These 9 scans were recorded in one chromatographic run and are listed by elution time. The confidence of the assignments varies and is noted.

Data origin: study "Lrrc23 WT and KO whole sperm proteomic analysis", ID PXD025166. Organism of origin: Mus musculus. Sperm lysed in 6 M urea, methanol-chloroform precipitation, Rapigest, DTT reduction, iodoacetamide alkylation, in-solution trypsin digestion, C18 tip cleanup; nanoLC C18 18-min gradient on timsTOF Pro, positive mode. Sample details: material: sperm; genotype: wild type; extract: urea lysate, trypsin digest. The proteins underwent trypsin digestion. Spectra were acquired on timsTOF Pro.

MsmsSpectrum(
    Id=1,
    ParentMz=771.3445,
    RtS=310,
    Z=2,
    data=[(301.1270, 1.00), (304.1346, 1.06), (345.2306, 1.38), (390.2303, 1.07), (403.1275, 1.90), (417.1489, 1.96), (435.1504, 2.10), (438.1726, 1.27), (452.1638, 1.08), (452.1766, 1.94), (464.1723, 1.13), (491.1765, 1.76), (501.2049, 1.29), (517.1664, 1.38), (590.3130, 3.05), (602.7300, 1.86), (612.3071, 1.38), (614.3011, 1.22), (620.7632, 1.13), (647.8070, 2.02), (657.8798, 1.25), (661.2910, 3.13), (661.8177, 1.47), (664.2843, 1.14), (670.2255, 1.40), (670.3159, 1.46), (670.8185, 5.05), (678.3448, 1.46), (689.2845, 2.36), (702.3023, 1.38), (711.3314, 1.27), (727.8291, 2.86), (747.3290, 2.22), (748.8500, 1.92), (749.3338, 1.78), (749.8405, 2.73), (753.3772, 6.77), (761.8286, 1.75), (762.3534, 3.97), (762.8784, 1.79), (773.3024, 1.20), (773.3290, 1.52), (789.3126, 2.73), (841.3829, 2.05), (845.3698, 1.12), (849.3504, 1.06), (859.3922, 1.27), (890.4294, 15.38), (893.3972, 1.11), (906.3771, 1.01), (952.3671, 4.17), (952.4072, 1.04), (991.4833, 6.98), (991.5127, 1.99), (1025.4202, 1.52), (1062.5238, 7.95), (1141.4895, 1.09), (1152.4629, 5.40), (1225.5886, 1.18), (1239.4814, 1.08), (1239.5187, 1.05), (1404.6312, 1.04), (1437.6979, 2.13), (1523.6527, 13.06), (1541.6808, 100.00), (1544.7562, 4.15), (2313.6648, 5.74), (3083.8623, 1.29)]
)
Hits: unidentified

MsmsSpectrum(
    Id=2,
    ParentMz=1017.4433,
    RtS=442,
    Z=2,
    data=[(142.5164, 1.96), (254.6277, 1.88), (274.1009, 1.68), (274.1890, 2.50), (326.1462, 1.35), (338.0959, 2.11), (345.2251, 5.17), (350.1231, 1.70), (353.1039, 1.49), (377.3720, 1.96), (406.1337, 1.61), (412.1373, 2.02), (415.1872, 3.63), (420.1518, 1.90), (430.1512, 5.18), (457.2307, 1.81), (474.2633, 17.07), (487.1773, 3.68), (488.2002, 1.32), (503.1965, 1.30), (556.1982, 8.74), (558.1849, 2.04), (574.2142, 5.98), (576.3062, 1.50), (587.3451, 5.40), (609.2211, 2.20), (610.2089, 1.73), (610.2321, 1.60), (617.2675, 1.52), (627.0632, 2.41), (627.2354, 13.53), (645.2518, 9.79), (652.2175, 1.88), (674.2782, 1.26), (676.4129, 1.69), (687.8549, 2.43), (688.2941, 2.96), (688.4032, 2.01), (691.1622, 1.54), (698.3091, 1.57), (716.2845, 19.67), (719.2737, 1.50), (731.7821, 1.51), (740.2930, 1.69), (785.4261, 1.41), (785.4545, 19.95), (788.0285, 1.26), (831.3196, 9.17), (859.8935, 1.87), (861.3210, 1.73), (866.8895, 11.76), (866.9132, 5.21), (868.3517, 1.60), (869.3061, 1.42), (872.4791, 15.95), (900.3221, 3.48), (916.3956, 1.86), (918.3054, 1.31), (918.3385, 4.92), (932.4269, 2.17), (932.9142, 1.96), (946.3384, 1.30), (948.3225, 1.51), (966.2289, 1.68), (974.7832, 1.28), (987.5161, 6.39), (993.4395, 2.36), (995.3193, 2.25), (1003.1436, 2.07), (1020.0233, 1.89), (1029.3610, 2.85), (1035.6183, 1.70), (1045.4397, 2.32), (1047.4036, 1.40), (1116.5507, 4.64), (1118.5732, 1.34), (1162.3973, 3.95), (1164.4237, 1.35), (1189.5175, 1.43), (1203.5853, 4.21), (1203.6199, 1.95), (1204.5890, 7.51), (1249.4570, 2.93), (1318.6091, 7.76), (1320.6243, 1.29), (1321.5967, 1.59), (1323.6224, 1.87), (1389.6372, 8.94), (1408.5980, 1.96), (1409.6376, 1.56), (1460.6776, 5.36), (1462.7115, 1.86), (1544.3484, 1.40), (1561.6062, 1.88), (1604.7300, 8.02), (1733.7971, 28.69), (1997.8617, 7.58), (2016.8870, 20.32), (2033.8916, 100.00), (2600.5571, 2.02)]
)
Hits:
#1 [Carbamidomethyl]-DEQGSAADSEDSPTIEAVR [moderate]
#2 DE[Carbamidomethyl]QGSAADSEDSPTIEAVR [very low]
These differ only in where the modification sits.
Peak identities for the leading candidate: precursor (2033.89), y7 (785.45), b7 (716.28), y4 (474.26), y8 (872.48), b6-H2O (627.24), b6 (645.25), b8 (831.32), y13 (1389.64), b5-H2O (556.20), y16 (1604.73), y12 (1318.61), y9 (987.52), b5 (574.21), y5 (587.35), y14 (1460.68), y17++ (866.91), b3 (430.15), y3 (345.23), b9 (918.34), y10 (1116.55), y11 (1203.59), b11 (1162.40), b4 (487.18), b9-H2O (900.32), a7 (688.29), b12 (1249.46), b10-H2O (1029.36), y2 (274.19), y6 (688.40), a2 (274.10), b10 (1047.40)

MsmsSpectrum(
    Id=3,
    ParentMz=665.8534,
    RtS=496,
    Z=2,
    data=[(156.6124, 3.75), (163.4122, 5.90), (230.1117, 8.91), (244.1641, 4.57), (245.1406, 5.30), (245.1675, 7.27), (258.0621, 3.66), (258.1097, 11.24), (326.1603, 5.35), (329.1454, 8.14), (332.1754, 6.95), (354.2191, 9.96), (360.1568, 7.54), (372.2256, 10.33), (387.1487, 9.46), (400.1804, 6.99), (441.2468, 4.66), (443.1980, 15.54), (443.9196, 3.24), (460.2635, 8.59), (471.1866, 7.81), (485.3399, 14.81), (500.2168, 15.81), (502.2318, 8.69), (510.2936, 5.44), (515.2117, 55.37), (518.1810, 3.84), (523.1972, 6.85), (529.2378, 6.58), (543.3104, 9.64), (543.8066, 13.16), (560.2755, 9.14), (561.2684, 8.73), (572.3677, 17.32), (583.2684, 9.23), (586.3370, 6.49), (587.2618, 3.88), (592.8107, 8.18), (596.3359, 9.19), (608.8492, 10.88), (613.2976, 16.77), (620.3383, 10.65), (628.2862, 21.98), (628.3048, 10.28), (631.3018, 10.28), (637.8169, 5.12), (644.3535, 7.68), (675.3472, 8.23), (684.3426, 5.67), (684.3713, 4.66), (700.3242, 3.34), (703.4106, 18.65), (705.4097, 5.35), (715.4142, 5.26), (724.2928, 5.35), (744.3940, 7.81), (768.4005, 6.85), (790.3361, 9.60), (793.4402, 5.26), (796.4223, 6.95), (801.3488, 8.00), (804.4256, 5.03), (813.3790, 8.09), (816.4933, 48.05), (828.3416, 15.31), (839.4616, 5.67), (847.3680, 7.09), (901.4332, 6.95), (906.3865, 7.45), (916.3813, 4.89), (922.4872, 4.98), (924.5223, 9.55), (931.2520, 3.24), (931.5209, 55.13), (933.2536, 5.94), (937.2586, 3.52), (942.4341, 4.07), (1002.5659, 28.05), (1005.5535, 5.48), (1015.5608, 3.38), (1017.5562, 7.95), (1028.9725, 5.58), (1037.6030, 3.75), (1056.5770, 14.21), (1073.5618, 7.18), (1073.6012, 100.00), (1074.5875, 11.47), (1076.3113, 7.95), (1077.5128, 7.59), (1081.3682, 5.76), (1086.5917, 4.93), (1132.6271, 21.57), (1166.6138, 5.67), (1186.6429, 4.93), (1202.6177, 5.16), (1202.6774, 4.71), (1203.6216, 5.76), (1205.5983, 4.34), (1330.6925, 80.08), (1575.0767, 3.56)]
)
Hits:
#1 [Carbamidomethyl]-AEAADLMSLKPK [moderate]
Peak identities: y10 (1073.60), precursor (1330.69), b5 (515.21), y8 (931.52), y7 (816.49), y9 (1002.57), b6 (628.29), y6 (703.41), y5 (572.37), b8-H2O (828.34), y4 (485.34), y10-NH3 (1056.58), b2 (258.11), int. EAAD (387.15), a2 (230.11), b11++ (592.81), b3 (329.15), int. DLM (360.16), b4 (400.18), y11 iso1 (1203.62), y11 (1202.62), y2 (244.16)

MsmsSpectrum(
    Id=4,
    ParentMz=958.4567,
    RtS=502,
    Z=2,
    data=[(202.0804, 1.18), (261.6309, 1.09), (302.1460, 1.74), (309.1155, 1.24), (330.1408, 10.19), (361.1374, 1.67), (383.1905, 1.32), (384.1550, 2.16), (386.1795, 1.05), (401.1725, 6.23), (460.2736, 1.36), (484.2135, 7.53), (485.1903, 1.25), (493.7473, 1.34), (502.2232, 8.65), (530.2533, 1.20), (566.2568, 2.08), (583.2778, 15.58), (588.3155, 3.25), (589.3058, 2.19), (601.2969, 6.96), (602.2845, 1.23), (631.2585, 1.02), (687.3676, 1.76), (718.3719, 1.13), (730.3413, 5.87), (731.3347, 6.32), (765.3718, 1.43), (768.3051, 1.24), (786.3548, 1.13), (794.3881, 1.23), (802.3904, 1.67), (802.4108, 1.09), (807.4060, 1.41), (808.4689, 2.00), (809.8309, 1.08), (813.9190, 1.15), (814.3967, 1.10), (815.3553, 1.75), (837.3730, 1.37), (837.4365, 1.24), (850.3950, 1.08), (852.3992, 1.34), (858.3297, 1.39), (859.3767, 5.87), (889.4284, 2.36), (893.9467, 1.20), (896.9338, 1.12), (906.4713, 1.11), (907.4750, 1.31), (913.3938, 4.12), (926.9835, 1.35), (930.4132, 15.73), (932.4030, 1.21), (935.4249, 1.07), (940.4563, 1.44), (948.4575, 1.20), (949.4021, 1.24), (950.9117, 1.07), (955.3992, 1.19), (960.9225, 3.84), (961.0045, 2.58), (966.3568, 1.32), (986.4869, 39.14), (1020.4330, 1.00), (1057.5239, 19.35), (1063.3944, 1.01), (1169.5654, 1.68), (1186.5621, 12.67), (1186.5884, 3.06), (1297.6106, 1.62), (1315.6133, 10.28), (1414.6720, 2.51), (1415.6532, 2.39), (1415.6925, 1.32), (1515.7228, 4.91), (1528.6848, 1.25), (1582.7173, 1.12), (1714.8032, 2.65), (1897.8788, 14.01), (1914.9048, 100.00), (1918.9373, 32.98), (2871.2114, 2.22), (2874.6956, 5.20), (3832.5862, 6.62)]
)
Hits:
#1 [Carbamidomethyl]-SGGAATVEEAPSDVEAAAAR [moderate]
Peak identities: y10 (986.49), y11 (1057.52), b10 (930.41), b7-H2O (583.28), y12 (1186.56), y13 (1315.61), b4 (330.14), b6 (502.22), b6-H2O (484.21), b7 (601.30), b5 (401.17), b8 (730.34), b9 (859.38), y15 (1515.72), y6 (588.32), y18 (1714.80), y14 (1414.67), y9 (889.43), y7 (687.37), a4 (302.15), y12-NH3 (1169.57), y13-H2O (1297.61), y10++ (493.75), b16 (1528.68), b2 (202.08), y8 (802.41)

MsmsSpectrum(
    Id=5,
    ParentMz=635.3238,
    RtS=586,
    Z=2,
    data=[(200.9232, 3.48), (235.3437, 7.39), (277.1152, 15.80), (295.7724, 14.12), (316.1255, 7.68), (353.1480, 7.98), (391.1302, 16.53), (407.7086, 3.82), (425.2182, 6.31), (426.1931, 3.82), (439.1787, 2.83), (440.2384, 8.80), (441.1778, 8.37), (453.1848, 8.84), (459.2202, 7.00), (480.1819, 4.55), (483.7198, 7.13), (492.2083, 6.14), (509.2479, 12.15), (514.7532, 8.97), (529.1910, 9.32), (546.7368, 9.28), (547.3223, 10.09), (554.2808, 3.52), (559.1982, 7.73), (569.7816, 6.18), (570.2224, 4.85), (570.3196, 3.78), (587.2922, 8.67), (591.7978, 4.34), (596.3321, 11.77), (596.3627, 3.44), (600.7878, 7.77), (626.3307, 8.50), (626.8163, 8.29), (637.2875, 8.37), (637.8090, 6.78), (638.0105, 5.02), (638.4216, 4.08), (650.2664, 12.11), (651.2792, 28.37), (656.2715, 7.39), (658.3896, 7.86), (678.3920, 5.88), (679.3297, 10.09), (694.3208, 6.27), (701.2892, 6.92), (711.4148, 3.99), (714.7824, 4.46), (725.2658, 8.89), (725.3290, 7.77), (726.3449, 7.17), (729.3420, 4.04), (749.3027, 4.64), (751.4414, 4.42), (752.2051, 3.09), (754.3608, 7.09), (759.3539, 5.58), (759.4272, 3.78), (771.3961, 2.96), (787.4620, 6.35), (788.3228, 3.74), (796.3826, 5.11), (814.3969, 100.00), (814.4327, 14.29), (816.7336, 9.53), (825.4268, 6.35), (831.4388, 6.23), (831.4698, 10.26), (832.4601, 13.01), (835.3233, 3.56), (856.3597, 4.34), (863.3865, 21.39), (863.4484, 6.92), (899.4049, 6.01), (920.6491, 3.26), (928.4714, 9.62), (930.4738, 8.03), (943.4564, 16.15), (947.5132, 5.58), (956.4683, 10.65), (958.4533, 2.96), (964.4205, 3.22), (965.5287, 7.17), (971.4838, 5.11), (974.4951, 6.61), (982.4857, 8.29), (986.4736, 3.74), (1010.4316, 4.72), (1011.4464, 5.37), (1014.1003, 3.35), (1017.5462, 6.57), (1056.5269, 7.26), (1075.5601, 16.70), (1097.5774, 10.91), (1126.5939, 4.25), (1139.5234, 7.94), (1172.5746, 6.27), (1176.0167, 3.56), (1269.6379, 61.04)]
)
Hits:
#1 PPEDPNVNFLK [very low]
Peak identities: precursor (1269.64), b8 (863.39), y9 (1075.56), y7-NH3 (814.43), b6 (650.27), y7 (831.47), y8-H2O (928.47), precursor-H2O++ (626.33), precursor-NH3++ (626.82), y10 (1172.57), b4 (439.18)

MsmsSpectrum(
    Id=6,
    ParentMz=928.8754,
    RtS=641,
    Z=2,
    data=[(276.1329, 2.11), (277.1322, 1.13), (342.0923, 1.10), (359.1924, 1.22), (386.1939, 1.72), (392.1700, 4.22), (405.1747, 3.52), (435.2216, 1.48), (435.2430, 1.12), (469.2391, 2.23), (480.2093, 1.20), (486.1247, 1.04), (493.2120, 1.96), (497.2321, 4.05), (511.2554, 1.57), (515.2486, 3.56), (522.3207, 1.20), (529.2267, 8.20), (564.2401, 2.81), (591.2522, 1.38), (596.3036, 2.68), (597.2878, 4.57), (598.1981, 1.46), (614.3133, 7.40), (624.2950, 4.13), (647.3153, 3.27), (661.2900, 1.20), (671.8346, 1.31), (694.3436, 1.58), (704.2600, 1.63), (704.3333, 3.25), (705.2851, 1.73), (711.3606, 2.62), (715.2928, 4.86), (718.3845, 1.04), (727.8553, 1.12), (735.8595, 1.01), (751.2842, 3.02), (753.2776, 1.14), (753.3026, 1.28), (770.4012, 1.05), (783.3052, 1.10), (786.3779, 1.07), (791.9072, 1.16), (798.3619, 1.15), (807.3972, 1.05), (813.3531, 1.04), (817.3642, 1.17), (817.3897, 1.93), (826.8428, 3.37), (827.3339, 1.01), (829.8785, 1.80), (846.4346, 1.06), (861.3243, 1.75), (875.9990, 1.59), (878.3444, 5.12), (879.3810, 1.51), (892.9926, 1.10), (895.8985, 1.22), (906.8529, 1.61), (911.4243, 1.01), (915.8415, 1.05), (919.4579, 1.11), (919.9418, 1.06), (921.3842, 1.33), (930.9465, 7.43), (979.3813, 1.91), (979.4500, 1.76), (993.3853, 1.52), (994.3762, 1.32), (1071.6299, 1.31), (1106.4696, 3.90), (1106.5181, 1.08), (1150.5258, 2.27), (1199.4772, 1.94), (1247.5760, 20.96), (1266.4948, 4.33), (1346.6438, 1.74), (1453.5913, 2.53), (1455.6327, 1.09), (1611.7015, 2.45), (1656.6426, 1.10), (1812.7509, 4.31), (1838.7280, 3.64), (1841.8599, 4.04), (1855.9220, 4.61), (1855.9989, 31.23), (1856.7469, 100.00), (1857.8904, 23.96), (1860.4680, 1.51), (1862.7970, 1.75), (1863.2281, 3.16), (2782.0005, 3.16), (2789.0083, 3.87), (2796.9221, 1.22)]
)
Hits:
#1 [Carbamidomethyl]-FAEWC[Carbamidomethyl]LDYGEHGC[Carbamidomethyl]R [low]
Peak identities: precursor (1856.75), y4 (529.23), y7 (878.34), y6 (715.29), y10 (1266.49), y3 (392.17), y9 (1106.47), b3 (405.17), b5 (751.28), b2 (276.13), b9 (1199.48), b7 (979.38), y7-NH3 (861.32), y8 (993.39), b4 (591.25)

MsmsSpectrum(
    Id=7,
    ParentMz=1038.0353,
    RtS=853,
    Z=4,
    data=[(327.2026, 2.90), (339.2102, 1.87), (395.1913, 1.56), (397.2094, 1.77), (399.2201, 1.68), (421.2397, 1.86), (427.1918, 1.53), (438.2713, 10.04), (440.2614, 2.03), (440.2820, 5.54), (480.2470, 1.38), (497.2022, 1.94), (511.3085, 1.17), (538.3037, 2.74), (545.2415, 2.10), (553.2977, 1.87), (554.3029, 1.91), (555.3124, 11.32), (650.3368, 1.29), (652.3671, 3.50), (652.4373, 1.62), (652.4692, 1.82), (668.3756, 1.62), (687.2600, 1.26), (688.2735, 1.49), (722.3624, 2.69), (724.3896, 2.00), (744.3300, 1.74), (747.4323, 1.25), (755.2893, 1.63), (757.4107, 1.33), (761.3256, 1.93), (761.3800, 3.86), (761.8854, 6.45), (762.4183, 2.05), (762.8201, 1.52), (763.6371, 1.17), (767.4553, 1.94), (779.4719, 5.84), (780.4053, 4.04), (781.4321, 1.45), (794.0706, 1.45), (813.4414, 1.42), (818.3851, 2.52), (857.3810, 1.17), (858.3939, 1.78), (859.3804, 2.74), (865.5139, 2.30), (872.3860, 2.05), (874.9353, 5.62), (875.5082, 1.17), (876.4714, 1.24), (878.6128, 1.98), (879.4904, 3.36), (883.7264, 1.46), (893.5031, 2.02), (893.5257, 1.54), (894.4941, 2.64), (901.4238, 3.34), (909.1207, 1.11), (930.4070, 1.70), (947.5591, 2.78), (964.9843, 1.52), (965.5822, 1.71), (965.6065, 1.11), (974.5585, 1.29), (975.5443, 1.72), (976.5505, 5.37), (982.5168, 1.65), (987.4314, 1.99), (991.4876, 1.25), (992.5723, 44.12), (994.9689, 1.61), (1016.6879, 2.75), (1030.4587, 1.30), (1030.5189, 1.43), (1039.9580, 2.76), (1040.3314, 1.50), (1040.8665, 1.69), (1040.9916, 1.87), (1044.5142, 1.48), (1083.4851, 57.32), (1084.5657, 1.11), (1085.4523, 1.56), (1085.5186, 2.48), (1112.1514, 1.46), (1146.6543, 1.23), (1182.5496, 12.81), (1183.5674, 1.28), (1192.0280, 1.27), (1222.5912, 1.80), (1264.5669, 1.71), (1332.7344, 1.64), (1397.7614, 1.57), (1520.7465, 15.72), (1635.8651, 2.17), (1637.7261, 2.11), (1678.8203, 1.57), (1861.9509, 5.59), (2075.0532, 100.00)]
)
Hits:
#1 NVLLDPQLVPGGGASEMAVAHALTEKSKAM[Oxidation]T[Dehydrated]GVEQWPYR [very low]
#2 NVLLDPQLVPGGGASEMAVAHALTEKSKAM[Oxidation]TGVE[Dehydrated]QWPYR [very low]
#3 NVLLDPQLVPGGGASEMAVAHALTEKS[Dehydrated]KAM[Oxidation]TGVEQWPYR [very low]
These differ only in where the modification sits.
Peak identities for the leading candidate: y18-H2O (2075.05), b9 (992.57), b5 (555.31), int. PQLV (438.27), b4 (440.28), b7 (780.41), b6 (652.37), b3 (327.20), a8 (865.51), b7-H2O (762.42), b8 (893.50), b9-NH3 (975.54), y10 (1264.57), b17 (1678.82), int. PGGGAS (427.19), y7-H2O++ (480.25), b9-H2O (974.56), b8-NH3 (876.47), b11 (1146.65), b8-H2O (875.51)

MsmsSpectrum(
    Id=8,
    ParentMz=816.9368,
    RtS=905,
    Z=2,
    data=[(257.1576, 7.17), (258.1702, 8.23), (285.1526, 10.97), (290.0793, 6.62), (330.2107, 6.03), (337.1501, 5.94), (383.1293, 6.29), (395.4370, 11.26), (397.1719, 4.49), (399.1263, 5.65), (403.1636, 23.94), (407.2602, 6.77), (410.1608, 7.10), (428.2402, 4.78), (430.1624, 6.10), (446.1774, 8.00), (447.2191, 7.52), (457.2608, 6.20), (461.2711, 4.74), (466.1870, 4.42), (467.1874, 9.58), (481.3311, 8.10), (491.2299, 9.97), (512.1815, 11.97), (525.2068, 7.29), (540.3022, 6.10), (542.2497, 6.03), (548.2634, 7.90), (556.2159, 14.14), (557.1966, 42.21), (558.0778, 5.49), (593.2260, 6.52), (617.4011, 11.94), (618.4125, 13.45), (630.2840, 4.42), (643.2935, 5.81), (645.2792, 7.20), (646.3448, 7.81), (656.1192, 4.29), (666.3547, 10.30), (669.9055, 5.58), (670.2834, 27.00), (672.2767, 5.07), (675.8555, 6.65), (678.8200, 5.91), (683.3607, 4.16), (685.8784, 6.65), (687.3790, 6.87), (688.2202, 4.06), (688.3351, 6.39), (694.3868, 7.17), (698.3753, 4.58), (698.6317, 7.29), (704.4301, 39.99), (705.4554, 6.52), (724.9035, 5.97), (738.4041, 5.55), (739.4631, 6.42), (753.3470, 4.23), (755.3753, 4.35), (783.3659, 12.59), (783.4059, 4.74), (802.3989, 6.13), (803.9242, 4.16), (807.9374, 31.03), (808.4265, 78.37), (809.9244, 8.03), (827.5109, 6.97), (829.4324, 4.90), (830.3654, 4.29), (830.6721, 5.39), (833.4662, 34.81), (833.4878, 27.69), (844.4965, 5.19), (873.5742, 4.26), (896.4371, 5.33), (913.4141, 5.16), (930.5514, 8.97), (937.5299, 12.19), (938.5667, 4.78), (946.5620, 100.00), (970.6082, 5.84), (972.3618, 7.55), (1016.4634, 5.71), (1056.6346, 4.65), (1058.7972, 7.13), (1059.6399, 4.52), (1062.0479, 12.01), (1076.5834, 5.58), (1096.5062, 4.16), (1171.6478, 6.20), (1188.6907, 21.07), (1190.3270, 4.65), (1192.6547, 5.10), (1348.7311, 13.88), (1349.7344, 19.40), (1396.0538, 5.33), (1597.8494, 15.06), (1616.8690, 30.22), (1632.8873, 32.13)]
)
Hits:
#1 [Carbamidomethyl]-QVC[Carbamidomethyl]EIIESPLFLK [very low]
Peak identities: y8 (946.56), precursor-NH3++ (808.43), b4-NH3 (557.20), y6 (704.43), y7 (833.47), precursor-H2O++ (807.94), b5-NH3 (670.28), int. C[Carbamidomethyl]EI (403.16), y10 (1188.69), y11 iso1 (1349.73), b4-H2O (556.22), y11 (1348.73), b6-NH3 (783.37), y5 (617.40), b2 (285.15), y11-NH3++ (666.35), a2 (257.16), y3 (407.26), int. C[Carbamidomethyl]E (290.08), y10-NH3 (1171.65), b8 (1016.46), y9 (1059.64), b9-NH3 (1096.51)

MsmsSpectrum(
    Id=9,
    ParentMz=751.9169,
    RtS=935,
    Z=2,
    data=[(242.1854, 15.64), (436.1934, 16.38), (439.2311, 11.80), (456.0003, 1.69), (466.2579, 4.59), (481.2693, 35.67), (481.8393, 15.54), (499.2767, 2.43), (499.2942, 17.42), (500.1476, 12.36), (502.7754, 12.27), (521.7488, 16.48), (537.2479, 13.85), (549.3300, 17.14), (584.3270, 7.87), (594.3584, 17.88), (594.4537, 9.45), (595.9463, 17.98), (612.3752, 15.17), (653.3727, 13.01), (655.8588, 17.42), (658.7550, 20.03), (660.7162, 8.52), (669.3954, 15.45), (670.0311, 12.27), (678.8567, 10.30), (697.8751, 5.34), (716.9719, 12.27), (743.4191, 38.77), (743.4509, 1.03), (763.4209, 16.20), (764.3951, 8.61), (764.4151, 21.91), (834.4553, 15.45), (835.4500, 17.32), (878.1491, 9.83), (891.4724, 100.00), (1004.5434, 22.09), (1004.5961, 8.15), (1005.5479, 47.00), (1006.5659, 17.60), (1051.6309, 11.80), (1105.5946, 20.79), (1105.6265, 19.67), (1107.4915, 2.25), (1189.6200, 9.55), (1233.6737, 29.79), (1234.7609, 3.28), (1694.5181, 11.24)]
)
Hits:
#1 [Carbamidomethyl]-VLQTLGALLTTC[Carbamidomethyl]R [moderate]
Peak identities: y8 (891.47), precursor-NH3++ (743.42), b4-H2O (481.27), y11 (1233.67), y9 (1004.54), y10 (1105.59), b5-H2O (594.36), b4 (499.29), y3 (436.19), y6 (763.42), a2 (242.19), b6 (669.40), y7 (834.46), b5 (612.38), y4 (537.25), y9++ (502.78)